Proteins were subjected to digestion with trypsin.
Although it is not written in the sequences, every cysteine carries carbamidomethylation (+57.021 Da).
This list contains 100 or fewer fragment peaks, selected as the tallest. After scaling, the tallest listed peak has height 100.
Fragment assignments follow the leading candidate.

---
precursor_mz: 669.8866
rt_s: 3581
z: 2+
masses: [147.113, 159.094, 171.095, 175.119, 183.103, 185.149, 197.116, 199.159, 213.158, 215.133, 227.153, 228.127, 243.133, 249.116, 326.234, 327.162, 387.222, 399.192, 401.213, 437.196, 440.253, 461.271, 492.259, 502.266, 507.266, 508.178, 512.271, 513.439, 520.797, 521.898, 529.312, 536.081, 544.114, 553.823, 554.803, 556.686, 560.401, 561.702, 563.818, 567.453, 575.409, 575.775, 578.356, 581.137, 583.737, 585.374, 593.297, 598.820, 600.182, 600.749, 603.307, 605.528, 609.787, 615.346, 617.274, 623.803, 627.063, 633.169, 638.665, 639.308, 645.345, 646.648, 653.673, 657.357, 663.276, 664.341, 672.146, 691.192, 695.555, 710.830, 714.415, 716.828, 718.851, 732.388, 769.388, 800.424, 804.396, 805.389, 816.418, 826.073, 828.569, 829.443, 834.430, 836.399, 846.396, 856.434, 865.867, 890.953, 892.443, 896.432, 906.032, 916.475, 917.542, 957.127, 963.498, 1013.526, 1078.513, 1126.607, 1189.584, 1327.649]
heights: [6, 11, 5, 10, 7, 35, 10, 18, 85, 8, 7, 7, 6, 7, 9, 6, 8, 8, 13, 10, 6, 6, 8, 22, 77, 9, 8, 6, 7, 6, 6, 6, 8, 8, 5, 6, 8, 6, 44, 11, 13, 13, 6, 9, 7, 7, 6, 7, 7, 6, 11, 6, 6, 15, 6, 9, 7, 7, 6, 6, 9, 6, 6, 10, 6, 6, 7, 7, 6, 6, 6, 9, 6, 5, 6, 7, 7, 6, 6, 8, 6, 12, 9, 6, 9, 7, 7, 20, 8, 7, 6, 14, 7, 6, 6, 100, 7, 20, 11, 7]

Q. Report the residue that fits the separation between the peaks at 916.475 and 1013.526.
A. Spacing 97.051 -> proline (P), residue mass 97.053.

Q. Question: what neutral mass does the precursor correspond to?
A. In daltons, 1337.759, from (m/z − 1.00728) × 2.

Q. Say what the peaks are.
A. y(1) +R (175.119), y(3) +PE (401.213), y(4) +T (502.266), y(5) +L (615.346), y(6) +V (714.415), y(7) +D (829.443), y(8) +S (916.475), y(9) +P (1013.526), y(9)^2 (507.266), y(10) +L (1126.607), b(2) +LV (213.158), y(10)-H2O^2 (554.803), int. PSDVL (512.271)

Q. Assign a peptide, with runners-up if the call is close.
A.
* LVLPSDVLTPER (prob. 0.99)